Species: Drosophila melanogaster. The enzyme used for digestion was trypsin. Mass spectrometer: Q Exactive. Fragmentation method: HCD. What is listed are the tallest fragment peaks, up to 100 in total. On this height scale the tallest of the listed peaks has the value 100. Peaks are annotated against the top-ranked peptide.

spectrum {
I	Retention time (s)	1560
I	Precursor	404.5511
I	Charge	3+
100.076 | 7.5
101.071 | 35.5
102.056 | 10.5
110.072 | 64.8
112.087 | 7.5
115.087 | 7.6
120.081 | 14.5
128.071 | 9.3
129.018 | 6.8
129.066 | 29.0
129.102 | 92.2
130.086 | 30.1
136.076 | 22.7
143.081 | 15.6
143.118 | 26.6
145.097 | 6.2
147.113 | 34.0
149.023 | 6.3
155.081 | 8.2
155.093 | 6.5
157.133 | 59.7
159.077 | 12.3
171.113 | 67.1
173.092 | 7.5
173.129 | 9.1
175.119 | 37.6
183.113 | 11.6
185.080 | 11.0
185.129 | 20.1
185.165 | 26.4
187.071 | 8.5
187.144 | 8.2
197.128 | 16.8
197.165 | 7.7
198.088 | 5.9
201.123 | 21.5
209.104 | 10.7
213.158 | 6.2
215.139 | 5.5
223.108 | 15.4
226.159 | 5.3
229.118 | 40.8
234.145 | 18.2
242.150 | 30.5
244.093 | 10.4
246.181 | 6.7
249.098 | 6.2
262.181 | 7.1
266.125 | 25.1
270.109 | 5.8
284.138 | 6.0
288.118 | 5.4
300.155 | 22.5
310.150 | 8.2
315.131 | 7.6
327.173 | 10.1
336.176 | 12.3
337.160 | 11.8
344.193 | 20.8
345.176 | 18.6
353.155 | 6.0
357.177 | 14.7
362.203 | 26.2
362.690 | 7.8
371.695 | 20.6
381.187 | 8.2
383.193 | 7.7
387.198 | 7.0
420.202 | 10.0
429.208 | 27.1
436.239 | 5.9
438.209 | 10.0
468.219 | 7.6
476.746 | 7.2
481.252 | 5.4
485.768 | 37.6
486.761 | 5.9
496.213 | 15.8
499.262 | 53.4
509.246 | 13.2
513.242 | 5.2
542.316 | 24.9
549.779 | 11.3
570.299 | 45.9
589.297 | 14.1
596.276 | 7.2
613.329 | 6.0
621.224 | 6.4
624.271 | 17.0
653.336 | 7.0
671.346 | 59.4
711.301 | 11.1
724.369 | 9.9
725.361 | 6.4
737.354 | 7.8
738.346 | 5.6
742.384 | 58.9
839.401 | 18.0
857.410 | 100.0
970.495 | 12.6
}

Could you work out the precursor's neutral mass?
1210.631 Da [(m/z − 1.00728) × 3].

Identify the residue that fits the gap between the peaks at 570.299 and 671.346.
A residue mass of 101.048, that of threonine (T), matches the observed gap of 101.047.

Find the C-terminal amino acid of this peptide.
Lysine, symbol K.

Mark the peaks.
{"147.113": "y1 +K", "234.145": "y2 +S", "362.203": "y3 +Q", "499.262": "y4 +H", "570.299": "y5 +A", "671.346": "y6 +T", "336.176": "y6++", "742.384": "y7 +A", "371.695": "y7++", "857.410": "y8 +D", "429.208": "y8++", "970.495": "y9 +L", "549.779": "y11++ +GA", "171.113": "b2 +LG", "242.150": "b3 +A", "129.102": "y1-H2O", "130.086": "y1-NH3", "344.193": "y3-H2O", "345.176": "y3-NH3", "173.092": "y3-NH3++", "481.252": "y4-H2O", "653.336": "y6-H2O", "327.173": "y6-H2O++", "724.369": "y7-H2O", "725.361": "y7-NH3", "362.690": "y7-H2O++", "839.401": "y8-H2O", "420.202": "y8-H2O++", "476.746": "y9-H2O++", "143.118": "a2", "129.066": "internal GA", "157.133": "internal AL-CO", "159.077": "internal DA-CO", "185.129": "internal AL", "187.071": "internal DA", "201.123": "internal LD-CO", "209.104": "internal AH", "229.118": "internal LD", "266.125": "internal HQ", "270.109": "internal DAT-H2O", "288.118": "internal DAT", "300.155": "internal ALD", "310.150": "internal TAH", "337.160": "internal AHQ", "353.155": "internal HQS", "357.177": "internal GALD", "381.187": "internal ATAH", "438.209": "internal TAHQ", "101.071": "immonium Q", "110.072": "immonium H"}

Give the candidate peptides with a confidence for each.
LGALDATAHQSK
Confidence in the match: 99%
Other candidates: none

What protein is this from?
Protein disulfide-isomerase A6 homolog (CaBP1, Q9V438), residues 209 to 220.